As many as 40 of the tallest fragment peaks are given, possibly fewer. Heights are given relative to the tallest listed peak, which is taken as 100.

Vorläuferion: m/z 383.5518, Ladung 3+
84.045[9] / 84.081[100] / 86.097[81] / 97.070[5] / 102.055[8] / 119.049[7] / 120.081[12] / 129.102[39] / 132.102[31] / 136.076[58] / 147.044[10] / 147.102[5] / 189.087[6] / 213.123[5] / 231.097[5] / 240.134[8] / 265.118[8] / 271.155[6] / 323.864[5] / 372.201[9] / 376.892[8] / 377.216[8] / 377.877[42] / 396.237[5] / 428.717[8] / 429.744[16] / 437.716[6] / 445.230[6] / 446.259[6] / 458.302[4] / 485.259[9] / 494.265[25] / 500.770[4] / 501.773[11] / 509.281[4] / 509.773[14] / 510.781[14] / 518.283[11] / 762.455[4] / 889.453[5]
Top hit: KEEAFRQKL
Match confidence: very high
Competing matches: n/a
Modifications: none
Molecular formula: C51H85N15O15
Monoisotopic mass: 1147.6350 Da
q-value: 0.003
Observed mass: 1147.634 Da
Assigned peaks:
132.102: y(1)
762.455: y(6)
446.259: y(7)^2
510.781: y(8)^2
889.453: b(7)
445.230: b(7)^2
509.281: b(8)^2
501.773: y(8)-18^2
240.134: b(2)-18
372.201: b(6)-18^2
500.770: b(8)-17^2
377.877: parent-17^3
84.045: imm E-18
84.081: imm K-17
86.097: imm L/I
102.055: imm E
120.081: imm F

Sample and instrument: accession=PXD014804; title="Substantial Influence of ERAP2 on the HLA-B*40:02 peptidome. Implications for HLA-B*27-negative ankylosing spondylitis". The origin of the sample is Homo sapiens. Sample details: strain: HMy2.C1R transfected with HLA-B*40:02; material: B lymphoblastoid cells; extract: HLA class I-bound peptides (W6/32 immunoaffinity, acid elution). The peptides went into the measurement without being digested by a protease. The instrument was Q Exactive, and the fragmentation method was HCD.